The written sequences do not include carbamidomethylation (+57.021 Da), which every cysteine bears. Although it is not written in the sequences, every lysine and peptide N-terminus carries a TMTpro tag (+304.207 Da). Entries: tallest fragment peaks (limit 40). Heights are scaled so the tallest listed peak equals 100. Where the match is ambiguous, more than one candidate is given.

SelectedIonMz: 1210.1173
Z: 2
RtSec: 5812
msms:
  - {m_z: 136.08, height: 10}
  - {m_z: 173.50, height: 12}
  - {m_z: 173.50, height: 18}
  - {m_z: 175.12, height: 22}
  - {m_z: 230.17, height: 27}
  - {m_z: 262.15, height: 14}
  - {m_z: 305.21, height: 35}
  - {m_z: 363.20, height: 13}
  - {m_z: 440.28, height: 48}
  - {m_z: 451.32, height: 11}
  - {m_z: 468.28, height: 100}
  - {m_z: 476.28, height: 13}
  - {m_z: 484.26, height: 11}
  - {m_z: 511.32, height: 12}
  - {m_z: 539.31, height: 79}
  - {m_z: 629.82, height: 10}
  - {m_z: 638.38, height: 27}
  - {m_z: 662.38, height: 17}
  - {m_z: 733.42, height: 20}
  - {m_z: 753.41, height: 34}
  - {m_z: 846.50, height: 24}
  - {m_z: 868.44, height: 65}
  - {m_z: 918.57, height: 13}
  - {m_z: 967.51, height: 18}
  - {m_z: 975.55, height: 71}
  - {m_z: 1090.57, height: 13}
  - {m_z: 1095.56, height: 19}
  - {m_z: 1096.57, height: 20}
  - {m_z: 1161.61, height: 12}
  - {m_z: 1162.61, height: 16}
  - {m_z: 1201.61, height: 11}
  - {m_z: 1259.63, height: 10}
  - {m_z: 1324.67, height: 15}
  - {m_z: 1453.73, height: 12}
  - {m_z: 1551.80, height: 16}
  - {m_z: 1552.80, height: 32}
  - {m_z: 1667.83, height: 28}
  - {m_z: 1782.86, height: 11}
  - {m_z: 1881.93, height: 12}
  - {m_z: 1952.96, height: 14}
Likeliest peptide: YAVDDVQYADEIASVLTSR (near certain, 99%)
Chemical formula: C100[13C]7H168N24[15N]2O37; Error: -1.6 ppm; Matched intensity: 77%; Backbone bonds with an ion: 17 of 18; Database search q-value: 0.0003; Observed mass: 2418.220 Da
Marked peaks: 175.12 = y1, 262.15 = y2, 363.20 = y3, 476.28 = y4, 662.38 = y6, 733.42 = y7, 846.50 = y8, 975.55 = y9, 1090.57 = y10, 1161.61 = y11, 1324.67 = y12, 1551.80 = y14, 468.28 = b1, 539.31 = b2, 638.38 = b3, 753.41 = b4, 868.44 = b5, 967.51 = b6, 1095.56 = b7, 440.28 = a1, 511.32 = a2, 1201.61 = p-17(2+), 136.08 = immonium Y, 305.21 = tag ion, 1096.57 = b7 13C, 1162.61 = y11 13C

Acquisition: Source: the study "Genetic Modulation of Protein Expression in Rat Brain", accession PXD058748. The sample originates from Rattus norvegicus. Sample details: material: whole brain. The digest was prepared with trypsin. Spectra were recorded on Orbitrap Fusion using HCD fragmentation.